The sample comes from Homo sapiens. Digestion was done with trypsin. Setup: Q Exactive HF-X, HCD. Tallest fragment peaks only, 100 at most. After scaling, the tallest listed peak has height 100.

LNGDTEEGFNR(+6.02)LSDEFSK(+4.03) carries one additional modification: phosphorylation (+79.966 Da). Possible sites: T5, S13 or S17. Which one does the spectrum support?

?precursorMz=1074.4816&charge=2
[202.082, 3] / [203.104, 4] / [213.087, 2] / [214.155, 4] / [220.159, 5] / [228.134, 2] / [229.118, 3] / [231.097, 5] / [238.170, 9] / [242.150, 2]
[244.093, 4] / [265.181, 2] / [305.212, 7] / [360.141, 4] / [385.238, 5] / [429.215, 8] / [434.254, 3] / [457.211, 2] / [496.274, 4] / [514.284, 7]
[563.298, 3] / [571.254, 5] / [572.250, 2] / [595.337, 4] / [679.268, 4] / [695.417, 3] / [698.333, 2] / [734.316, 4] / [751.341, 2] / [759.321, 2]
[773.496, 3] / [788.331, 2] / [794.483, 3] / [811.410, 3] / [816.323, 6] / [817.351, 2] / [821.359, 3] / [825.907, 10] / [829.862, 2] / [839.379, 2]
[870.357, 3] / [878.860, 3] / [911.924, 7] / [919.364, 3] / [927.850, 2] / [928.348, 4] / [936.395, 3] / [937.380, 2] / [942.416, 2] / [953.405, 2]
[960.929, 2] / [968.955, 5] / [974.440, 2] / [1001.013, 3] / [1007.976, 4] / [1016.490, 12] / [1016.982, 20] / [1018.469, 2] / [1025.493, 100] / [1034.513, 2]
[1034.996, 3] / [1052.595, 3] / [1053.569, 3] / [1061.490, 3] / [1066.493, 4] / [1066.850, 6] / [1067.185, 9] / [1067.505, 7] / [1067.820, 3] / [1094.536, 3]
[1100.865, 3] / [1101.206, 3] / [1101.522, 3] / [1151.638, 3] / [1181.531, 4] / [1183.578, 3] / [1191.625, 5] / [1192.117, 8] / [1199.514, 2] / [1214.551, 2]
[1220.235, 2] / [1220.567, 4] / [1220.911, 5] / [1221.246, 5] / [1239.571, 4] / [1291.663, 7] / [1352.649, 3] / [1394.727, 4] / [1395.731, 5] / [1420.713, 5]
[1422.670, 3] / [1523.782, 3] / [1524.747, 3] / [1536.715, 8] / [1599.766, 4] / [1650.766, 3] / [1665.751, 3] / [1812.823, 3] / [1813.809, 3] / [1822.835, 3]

The ion evidence from y2 at 238.170, y3 at 385.238 and y4 at 514.284 matches a modified S13 and not a modification on S17. Putting the modification on S13 matches b8 at 816.323, b11 at 1239.571 and b12 at 1352.649; putting it on T5 does not. The site of modification is S13; the peptide is LNGDTEEGFNR(+6.02)LS(+79.97)DEFSK(+4.03).

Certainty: 99%
What each peak is: 238.17 y2; 385.24 y3; 514.28 y4; 960.93 y16 2+; 228.13 b2; 759.32 b7; 816.32 b8; 1239.57 b11; 1352.65 b12; 220.16 y2-H2O; 496.27 y4-H2O; 698.33 y6-H3PO4; 811.41 y7-H3PO4; 1291.66 y11-H3PO4; 1420.71 y12-H3PO4; 751.34 y12-NH3 2+; 825.91 y14-H3PO4 2+; 1822.84 y16-H3PO4; 911.92 y16-H3PO4 2+; 968.96 y17-H3PO4 2+; 1536.72 b14-H3PO4; 1665.75 b15-H3PO4; 1812.82 b16-H3PO4; 1025.49 p-H3PO4 2+; 203.10 internal-TE-CO; 213.09 internal-TE-H2O; 231.10 internal-TE; 360.14 internal-TEE